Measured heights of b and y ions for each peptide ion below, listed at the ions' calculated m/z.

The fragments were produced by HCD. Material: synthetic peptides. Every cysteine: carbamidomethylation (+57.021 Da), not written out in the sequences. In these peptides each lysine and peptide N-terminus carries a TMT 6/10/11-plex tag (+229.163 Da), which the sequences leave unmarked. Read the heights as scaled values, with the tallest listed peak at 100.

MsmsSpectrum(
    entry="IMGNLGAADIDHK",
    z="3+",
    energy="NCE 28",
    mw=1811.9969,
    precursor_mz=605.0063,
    peaks={
    257.1710: (98, "y2^2"),
    314.6844: (49, "y3^2"),
    343.2543: (14, "b1"),
    371.2265: (55, "y4^2"),
    376.2757: (69, "y1"),
    428.7399: (36, "y5^2"),
    464.2585: (33, "y6^2"),
    474.2948: (8, "b2"),
    499.7770: (13, "y7^2"),
    513.3347: (86, "y2"),
    528.2878: (21, "y8^2"),
    531.3162: (6, "b3"),
    584.8298: (5, "y9^2"),
    628.3616: (100, "y3"),
    641.8513: (2, "y10^2"),
    645.3591: (46, "b4"),
    670.3620: (5, "y11^2"),
    719.3715: (17, "b12^2"),
    735.8823: (13, "y12^2"),
    741.4457: (17, "y4"),
    758.4432: (23, "b5"),
    815.4647: (36, "b6"),
    856.4726: (25, "y5"),
    886.5018: (22, "b7"),
    927.5097: (12, "y6"),
    957.5389: (14, "b8"),
    998.5468: (4, "y7"),
    1055.5682: (5, "y8"),
    1072.5658: (44, "b9"),
    1185.6499: (6, "b10"),
    1300.6769: (17, "b11")
}
)

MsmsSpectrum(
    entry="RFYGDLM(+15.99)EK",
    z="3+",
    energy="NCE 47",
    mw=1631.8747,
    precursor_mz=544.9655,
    peaks={
    193.6393: (14, "b1^2"),
    267.1735: (3, "b2^2"),
    348.7052: (3, "b3^2"),
    376.2757: (39, "y1"),
    377.2159: (5, "b4^2"),
    386.2713: (8, "b1"),
    434.7294: (100, "b5^2"),
    491.2714: (4, "b6^2"),
    505.3183: (25, "y2"),
    696.4031: (1, "b3"),
    753.4245: (4, "b4"),
    868.4515: (18, "b5"),
    981.5355: (2, "b6")
}
)

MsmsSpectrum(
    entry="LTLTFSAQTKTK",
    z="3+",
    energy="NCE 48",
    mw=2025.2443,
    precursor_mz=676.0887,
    peaks={
    343.2543: (100, "b1"),
    376.2757: (50, "y1"),
    417.7943: (3, "y3^2"),
    444.3019: (85, "b2"),
    468.3181: (5, "y4^2"),
    477.3234: (42, "y2"),
    532.3474: (2, "y5^2"),
    557.3860: (43, "b3"),
    567.8660: (3, "y6^2"),
    611.3820: (4, "y7^2"),
    658.4337: (40, "b4"),
    684.9162: (2, "y8^2"),
    735.4401: (3, "y9^2"),
    805.5021: (8, "b5"),
    834.5813: (6, "y3"),
    892.5341: (15, "b6"),
    935.6290: (8, "y4"),
    963.5712: (6, "b7"),
    1091.6299: (4, "b8"),
    1134.7247: (2, "y6"),
    1192.6775: (2, "b9")
}
)

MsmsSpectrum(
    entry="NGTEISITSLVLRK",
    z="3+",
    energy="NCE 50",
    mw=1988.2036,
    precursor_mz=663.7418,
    peaks={
    344.2131: (23, "b1"),
    376.2757: (66, "y1"),
    401.2346: (21, "b2"),
    502.2823: (28, "b3"),
    523.3502: (3, "y7^2"),
    532.3768: (4, "y2"),
    631.3249: (100, "b4"),
    645.4609: (3, "y3"),
    679.9503: (2, "y10^2"),
    744.4089: (28, "b5"),
    831.4410: (34, "b6"),
    944.6454: (3, "y6"),
    1132.6047: (3, "b9"),
    1158.7771: (4, "y8"),
    1245.8092: (9, "y9"),
    1457.8413: (2, "b12")
}
)